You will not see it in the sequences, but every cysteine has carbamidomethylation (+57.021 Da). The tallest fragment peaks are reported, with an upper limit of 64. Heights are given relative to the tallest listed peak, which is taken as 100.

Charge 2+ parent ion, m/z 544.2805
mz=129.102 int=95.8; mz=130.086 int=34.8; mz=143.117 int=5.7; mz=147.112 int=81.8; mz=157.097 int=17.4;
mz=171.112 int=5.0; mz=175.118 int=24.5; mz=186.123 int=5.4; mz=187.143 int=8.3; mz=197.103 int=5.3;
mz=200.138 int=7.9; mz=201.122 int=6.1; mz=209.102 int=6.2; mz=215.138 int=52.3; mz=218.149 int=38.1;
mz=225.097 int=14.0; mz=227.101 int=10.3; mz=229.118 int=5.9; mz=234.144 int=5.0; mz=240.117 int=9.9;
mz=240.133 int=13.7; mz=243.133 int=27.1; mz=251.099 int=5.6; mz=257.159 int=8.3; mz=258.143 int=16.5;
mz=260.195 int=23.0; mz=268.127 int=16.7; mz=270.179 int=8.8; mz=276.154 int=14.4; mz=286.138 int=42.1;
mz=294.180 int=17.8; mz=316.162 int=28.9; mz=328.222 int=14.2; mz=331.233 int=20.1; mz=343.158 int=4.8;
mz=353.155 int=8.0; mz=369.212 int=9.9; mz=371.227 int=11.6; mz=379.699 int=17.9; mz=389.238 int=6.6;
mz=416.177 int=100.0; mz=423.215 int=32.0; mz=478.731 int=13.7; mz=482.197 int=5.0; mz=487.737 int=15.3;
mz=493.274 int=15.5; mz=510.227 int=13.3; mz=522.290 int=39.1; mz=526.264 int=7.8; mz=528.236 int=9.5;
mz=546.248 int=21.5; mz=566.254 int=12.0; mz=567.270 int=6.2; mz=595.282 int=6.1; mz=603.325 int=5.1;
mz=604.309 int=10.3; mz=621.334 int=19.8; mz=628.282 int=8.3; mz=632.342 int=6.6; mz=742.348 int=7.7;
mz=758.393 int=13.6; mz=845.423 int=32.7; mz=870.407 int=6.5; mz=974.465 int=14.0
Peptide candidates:
1) IESHQFQAK 99%
PTMs: none
Precursor mass error: +0.6 ppm
Share of listed intensity explained: 48%
Protein match: F-actin-capping protein subunit alpha-2 (Capza2, P47754)
Protein's organism: Mus musculus
Observed mass: 1086.546 Da
Peaks accounted for: 147.112 (y1 +K), 218.149 (y2 +A), 493.274 (y4 +FQ), 621.334 (y5 +Q), 758.393 (y6 +H), 379.699 (y6 2+), 845.423 (y7 +S), 423.215 (y7 2+), 974.465 (y8 +E), 487.737 (y8 2+), 243.133 (b2 +IE), 595.282 (b5 +SHQ), 742.348 (b6 +F), 870.407 (b7 +Q), 129.102 (y1-H2O), 130.086 (y1-NH3), 200.138 (y2-H2O), 201.122 (y2-NH3), 604.309 (y5-NH3), 478.731 (y8-H2O 2+), 215.138 (a2), 353.155 (int. SHQ), 482.197 (int. ESHQ)

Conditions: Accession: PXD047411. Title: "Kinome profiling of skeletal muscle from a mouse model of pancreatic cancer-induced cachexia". The sample derives from Mus musculus. Sample conditions: strain: C57BL/6J; material: quadriceps muscle; extract: multiplexed kinase inhibitor bead enrichment. Digestion: trypsin. The instrument was Q Exactive HF, and the fragmentation method was HCD.